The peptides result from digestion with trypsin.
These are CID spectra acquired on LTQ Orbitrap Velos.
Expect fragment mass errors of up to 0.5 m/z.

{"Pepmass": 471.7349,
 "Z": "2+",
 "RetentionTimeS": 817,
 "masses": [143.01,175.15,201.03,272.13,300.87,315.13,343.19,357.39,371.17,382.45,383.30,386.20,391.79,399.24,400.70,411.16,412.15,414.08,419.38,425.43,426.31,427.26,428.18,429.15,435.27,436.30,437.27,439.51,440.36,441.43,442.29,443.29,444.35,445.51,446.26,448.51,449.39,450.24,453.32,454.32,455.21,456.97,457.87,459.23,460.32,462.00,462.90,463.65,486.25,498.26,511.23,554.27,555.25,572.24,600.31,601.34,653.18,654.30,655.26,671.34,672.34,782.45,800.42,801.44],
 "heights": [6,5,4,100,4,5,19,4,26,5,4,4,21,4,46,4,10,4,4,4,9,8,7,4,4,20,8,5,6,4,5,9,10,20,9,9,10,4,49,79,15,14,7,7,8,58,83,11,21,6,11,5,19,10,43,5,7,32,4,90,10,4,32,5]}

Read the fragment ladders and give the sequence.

Precursor m/z = 471.7349, charge = 2+, neutral mass = 941.455 Da.

y series, read from the C-terminus, beginning at water plus a proton (19.018):
y1 175.15: +156.13 = R
y3 371.17: +196.02 = a gap that may be P + V (this step gives no order)
y4 486.25: +115.08 = D
y5 600.31: +114.06 = N
y6 671.34: +71.03 = A
y7 800.42: +129.08 = E
From the final y ion to the full peptide (MH+): 142.04 = maybe A + A

b ions in order from the N-terminus, measured from a proton (1.007):
b2 143.01: +142.00 = maybe A + A
b4 343.19: +200.18 = a gap that may be A + E, or C + P, or L/I + S, or T + V (this step gives no order)
b6 572.24: +229.05 = a gap that may be D + N, or K/Q + T (this step gives no order)
Taking water and the last b ion from MH+ leaves 352.21 = a gap that this step does not resolve

Combined: {142.00}EAND{196.02}R. These steps give only the mass of each gap.

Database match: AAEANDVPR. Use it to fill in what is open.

AA accounts for the 142.00 gap (calc. 142.074).
VP accounts for the 196.02 gap (calc. 196.121).
Calculated mass 941.457 Da; observed 941.455 Da.

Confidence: very high, 99%
Ion assignments:
y2+ or b3+	272.13
y6+	671.34
precursor-H2O++	462.90
y7++	400.70
y5+	600.31
b7-NH3+ or y6-NH3+	654.30
y7+	800.42
y3+	371.17
y7-H2O++	391.79
y4+	486.25
y8++	436.30
b6-NH3+	555.25
b4+	343.19
y6+ M+1	672.34
b6+	572.24
b2+	143.01
y1+	175.15
y7+ M+1	801.44
b6-H2O+	554.27
y5+ M+1	601.34
a4+	315.13
y7-H2O+	782.45